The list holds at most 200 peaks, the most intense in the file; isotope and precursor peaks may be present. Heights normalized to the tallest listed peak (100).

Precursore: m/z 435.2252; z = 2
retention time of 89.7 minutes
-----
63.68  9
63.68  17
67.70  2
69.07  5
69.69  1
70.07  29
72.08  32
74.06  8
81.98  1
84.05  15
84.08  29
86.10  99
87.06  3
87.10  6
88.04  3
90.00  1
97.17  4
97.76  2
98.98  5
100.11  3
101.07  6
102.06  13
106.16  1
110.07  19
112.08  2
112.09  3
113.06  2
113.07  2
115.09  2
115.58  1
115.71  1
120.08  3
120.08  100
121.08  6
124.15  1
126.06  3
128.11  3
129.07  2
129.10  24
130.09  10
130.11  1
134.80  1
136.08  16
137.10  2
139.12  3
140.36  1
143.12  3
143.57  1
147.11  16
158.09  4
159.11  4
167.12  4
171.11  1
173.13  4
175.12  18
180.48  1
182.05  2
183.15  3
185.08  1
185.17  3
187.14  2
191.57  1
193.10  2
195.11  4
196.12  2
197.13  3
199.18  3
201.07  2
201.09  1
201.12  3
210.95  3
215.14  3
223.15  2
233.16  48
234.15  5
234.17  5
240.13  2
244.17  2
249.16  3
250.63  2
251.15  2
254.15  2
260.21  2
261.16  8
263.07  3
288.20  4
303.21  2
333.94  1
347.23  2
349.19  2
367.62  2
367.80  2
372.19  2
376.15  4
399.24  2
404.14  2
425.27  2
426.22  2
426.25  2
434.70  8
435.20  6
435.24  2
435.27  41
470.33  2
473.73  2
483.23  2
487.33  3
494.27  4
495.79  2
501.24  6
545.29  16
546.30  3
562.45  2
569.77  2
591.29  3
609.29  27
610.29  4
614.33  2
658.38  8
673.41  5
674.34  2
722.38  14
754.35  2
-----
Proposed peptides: {"FLDM(ox)LSK": "confident"}
Matched intensity: 52% | Cleavages seen: 6 of 6 | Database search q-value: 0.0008 | Source protein: LD36051p (CG10057, Q9VBX4) | Taxon: Drosophila melanogaster | Precursor neutral mass: 868.436 Da
Matched peaks: 147.11 [y1+], 234.15 [y2+], 347.23 [y3+], 494.27 [y4+], 609.29 [y5+], 722.38 [y6+], 261.16 [b2+], 129.10 [y1-H2O+], 130.09 [y1-NH3+], 545.29 [y5-CH4SO+], 591.29 [y5-H2O+], 658.38 [y6-CH4SO+], 233.16 [a2+], 426.22 [p-H2O++], 173.13 [int LS-CO], 201.12 [int LS], 263.07 [int DM(ox)], 376.15 [int LDM(ox)], 84.08 [imm K-NH3], 86.10 [imm L/I], 88.04 [imm D], 120.08 [imm F], 87.10 [imm L/I isotope], 121.08 [imm F isotope], 130.11 [y1-H2O+ isotope], 234.17 [a2+ isotope], 610.29 [y5+ isotope]

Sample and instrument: The sample under study is from Drosophila melanogaster. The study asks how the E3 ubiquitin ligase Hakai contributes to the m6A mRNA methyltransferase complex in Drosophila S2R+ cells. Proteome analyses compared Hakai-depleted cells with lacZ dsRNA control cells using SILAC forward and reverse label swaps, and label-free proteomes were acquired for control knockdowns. Sample details: strain: S2R+; material: cells; genotype: control knockdown (lacZ dsRNA). Proteins were digested with trypsin. MS2 spectra: HCD, acquired on Q Exactive Plus.